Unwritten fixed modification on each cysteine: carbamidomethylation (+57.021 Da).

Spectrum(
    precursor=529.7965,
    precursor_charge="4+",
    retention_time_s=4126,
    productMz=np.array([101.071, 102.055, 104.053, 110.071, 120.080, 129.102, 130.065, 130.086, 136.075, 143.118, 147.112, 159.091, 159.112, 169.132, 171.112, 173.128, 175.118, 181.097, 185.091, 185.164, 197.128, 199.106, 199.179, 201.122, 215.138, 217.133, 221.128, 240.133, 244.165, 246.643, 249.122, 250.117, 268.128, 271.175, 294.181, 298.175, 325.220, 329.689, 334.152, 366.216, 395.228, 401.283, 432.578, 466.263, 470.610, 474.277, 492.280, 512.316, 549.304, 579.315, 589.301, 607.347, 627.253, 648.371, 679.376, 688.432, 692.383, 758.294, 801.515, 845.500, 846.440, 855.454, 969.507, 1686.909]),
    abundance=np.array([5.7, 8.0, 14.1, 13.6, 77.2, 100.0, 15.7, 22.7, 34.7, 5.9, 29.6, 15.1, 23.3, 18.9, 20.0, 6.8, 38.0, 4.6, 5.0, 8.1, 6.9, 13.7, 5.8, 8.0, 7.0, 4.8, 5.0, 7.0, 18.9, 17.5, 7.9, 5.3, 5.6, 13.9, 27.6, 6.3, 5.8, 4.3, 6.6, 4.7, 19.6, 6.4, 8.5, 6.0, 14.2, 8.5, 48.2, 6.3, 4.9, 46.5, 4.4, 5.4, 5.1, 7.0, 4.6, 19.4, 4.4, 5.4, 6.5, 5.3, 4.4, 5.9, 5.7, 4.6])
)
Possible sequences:
1. TPVKFWFLKNYLSPTFK - very strong
Modifications: none
Chemical formula: C107H154N22O23
Theoretical neutral mass: 2115.1557 Da
Explained intensity: 64%
Bond coverage: 11 of 16
From protein: UDP-glucose:glycoprotein glucosyltransferase 1 (UGGT1, Q9NYU2)
Position in protein: 1284-1300
Taxon: Homo sapiens
Stretches of unproven order: T1-P2, K4-W6, F7-L8, Y11-L12
Identified fragments: 147.112 [y1] | 294.181 [y2] | 395.228 [y3] | 492.280 [y4] | 246.643 [y4^2] | 579.315 [y5] | 855.454 [y7] | 969.507 [y8] | 549.304 [y9^2] | 679.376 [y11^2] | 199.106 [b2] | 298.175 [b3] | 129.102 [y1-18] | 130.086 [y1-17] | 474.277 [y4-18] | 181.097 [b2-18] | 171.112 [a2] | 169.132 [internal PV-28] | 173.128 [internal LS-28] | 185.091 [internal SP] | 197.128 [internal PV] | 201.122 [internal LS] | 221.128 [internal TF-28] | 249.122 [internal TF] | 325.220 [internal PVK] | 334.152 [internal FW] | 120.080 [F immonium] | 136.075 [Y immonium] | 159.091 [W immonium]

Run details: The biological material was derived from Homo sapiens. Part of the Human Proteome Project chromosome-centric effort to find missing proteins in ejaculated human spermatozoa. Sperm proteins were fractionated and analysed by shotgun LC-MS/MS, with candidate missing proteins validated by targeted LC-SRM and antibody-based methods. Recorded for this sample: material: ejaculated spermatozoa. Enzyme: trypsin. Fragmentation technique: HCD.